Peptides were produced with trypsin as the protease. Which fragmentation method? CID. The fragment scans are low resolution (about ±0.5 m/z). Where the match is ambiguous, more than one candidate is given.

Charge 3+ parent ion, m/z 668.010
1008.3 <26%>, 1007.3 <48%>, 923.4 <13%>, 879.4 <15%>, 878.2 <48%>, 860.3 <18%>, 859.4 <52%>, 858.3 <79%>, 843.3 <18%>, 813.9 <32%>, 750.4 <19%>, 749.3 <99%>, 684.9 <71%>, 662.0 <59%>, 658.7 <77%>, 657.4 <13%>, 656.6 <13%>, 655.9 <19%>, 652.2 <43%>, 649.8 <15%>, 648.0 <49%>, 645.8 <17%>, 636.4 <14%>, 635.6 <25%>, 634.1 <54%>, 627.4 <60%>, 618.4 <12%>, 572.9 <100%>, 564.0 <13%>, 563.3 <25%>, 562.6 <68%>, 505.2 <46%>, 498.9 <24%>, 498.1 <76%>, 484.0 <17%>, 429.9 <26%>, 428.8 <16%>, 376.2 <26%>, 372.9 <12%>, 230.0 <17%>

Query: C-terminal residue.
Lysine, i.e. K.

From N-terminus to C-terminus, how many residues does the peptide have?
The peptide is 13 residues long.

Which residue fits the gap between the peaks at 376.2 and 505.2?
The match is glutamate (E): gap 129.0, residue mass 129.0.

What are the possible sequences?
{"[TMT6plex]-SPSFPIHEEDEEK[TMT6plex]": "99%"}

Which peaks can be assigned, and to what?
376.2 → y1+
505.2 → y2+
634.1 → y3+
749.3 → y4+
878.2 → y5+
1007.3 → y6+
572.9 → y7++
843.3 → y12++
858.3 → b6+
429.9 → b6++
498.1 → b7++
563.3 → b8++
627.4 → b9++
684.9 → b10++
813.9 → b12++
618.4 → b9-H2O++
662.0 → precursor-H2O+++
750.4 → y4+ isotope
859.4 → b6+ isotope
879.4 → y5+ isotope
1008.3 → y6+ isotope

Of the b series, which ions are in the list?
b6, b7, b8, b9, b10 and b12.